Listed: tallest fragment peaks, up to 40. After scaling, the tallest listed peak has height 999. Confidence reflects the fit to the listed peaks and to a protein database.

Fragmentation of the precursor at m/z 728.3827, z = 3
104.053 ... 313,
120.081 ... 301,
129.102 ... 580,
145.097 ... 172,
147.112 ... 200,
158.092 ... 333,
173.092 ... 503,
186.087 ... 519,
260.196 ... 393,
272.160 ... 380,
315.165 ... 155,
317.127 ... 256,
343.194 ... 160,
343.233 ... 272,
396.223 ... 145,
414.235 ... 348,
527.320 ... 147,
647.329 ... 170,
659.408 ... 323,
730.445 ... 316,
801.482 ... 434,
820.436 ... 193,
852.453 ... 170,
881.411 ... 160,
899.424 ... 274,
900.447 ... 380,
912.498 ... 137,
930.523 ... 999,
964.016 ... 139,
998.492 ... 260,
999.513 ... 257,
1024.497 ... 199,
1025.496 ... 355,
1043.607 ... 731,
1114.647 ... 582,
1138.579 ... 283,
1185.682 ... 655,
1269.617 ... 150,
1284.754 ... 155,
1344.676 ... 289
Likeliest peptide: NAAGQVLGKPADMGLINMGGLR
Probability: 60%
Other possibilities: none of these (40%)
Measured neutral mass: 2182.126 Da
Assigned peaks: 104.053 imm M, 158.092 a2, 186.087 b2, 647.329 y6, 930.523 y9, 964.016 y19^2, 1344.676 y13
Probably mixed in: TAVAAIEAAGGSVVKL [z=2] - 173.092 b2, 260.196 y2, 272.160 b3, 414.235 b5, 527.320 b6, 659.408 y7, 730.445 y8, 801.482 y9, 999.513 b12, 1043.607 y11, 1114.647 y12, 1185.682 y13, 1284.754 y14

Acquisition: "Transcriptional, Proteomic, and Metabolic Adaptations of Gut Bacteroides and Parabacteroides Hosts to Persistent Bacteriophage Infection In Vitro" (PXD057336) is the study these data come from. Peptides were produced with trypsin as the protease. Spectra were recorded on Orbitrap Exploris 480 using HCD fragmentation.